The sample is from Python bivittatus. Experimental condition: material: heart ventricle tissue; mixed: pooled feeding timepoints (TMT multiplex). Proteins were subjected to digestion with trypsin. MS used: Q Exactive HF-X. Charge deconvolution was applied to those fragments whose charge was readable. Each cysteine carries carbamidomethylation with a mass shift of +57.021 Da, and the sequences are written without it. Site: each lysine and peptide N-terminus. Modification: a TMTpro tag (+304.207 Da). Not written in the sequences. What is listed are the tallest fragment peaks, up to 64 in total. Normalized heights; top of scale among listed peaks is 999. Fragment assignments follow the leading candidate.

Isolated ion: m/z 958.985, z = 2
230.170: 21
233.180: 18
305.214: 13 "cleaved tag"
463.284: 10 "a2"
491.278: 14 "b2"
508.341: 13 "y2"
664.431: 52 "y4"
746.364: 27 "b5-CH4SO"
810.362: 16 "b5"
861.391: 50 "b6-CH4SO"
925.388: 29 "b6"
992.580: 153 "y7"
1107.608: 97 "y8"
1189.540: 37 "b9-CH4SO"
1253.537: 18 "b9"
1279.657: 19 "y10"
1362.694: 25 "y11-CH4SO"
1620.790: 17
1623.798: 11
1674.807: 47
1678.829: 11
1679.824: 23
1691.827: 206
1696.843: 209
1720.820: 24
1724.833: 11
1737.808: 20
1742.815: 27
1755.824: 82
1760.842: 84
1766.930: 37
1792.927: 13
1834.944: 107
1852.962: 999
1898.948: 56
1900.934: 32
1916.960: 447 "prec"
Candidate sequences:
  GEM(+15.99)GDDGRDGVGK, probable, 90%
Chemical formula: C65[13C]14H131N19[15N]4O29S | Monoisotopic mass: 1915.9555 Da | Explained intensity: 33% | Backbone bonds with an ion: 6 of 12 | Protein: Collagen alpha-3(VI) chain isoform X1 (COL6A3, A0A9F5IM57) | Location: 2083-2095 | Species: Python bivittatus | Residues the ladder does not order: G1-E2, G4-D5, G7-D9, G10-V11, G12-K13